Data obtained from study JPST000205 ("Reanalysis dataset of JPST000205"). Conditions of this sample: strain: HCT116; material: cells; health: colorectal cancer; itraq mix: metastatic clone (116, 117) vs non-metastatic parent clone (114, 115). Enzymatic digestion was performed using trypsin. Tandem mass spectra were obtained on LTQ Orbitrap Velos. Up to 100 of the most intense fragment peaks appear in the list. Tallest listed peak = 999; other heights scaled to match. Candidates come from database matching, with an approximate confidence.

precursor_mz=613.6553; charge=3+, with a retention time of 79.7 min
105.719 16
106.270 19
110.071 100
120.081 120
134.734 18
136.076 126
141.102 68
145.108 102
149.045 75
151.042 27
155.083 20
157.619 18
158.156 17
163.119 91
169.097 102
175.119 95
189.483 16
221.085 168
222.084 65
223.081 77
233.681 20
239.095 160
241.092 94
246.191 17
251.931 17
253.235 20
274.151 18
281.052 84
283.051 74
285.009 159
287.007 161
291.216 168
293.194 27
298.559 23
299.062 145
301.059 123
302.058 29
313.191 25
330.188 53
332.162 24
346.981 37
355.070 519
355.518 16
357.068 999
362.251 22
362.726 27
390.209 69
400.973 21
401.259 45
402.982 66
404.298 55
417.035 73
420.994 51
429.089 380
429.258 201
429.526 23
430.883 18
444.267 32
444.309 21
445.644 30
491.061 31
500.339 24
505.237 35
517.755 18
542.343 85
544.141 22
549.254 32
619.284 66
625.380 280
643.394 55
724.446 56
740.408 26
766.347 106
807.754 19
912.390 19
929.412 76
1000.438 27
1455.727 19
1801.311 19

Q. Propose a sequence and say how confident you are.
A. [+144.1021]-NAVITVPAYFNDSQR
ID confidence: near certain, 99%

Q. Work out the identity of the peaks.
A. [(175.119, "y1"), (390.209, "y3"), (505.237, "y4"), (619.284, "y5"), (766.347, "y6"), (929.412, "y7"), (549.254, "y9^2+"), (330.188, "b2"), (429.258, "b3"), (542.343, "b4"), (643.394, "b5"), (912.390, "y7-NH3"), (625.380, "b5-H2O"), (724.446, "b6-H2O"), (401.259, "a3"), (332.162, "internal PAY"), (120.081, "imm. F"), (136.076, "imm. Y"), (145.108, "whole tag")]